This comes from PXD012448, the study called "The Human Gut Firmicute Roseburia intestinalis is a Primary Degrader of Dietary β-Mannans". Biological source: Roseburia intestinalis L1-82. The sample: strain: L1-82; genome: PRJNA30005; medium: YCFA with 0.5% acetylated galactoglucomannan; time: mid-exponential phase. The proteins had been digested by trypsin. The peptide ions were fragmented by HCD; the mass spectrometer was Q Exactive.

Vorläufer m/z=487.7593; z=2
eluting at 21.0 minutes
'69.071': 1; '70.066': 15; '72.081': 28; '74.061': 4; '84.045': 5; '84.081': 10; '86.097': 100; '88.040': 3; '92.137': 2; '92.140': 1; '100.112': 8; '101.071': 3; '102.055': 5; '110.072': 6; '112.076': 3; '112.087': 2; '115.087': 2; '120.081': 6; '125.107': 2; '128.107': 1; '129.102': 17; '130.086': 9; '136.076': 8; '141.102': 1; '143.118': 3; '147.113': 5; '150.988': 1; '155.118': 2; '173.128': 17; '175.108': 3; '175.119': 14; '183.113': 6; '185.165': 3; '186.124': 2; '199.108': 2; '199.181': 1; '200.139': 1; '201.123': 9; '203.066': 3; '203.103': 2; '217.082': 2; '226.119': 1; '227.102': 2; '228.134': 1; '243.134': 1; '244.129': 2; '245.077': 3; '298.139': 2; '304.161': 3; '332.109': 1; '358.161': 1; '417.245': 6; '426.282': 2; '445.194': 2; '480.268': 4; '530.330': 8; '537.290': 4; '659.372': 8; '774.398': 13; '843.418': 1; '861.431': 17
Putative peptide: LSDELIER
Certainty: fairly confident
Precursor error: -4.1 ppm
Intensity explained: 58%
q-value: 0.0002
From protein: Formate--tetrahydrofolate ligase (fhs, C7GE64)
Protein positions: 40-47
Taxon: Roseburia intestinalis
Observed mass: 973.504 Da
Order taken from the database: none
Fragment assignments: imm. E-18 = 84.045, imm. L/I = 86.097, imm. D = 88.040, imm. E = 102.055, imm. R-17 = 112.087, a2 = 173.128, y1 = 175.119, b2-18 = 183.113, b2 = 201.123, int. SD = 203.066, int. DE-28 = 217.082, int. EL = 243.134, int. DE = 245.077, b3-18 = 298.139, y2 = 304.161, int. SDE = 332.109, int. DEL = 358.161, y3 = 417.245, b4 = 445.194, y4 = 530.330, y5 = 659.372, y6 = 774.398, y7-18 = 843.418, y7 = 861.431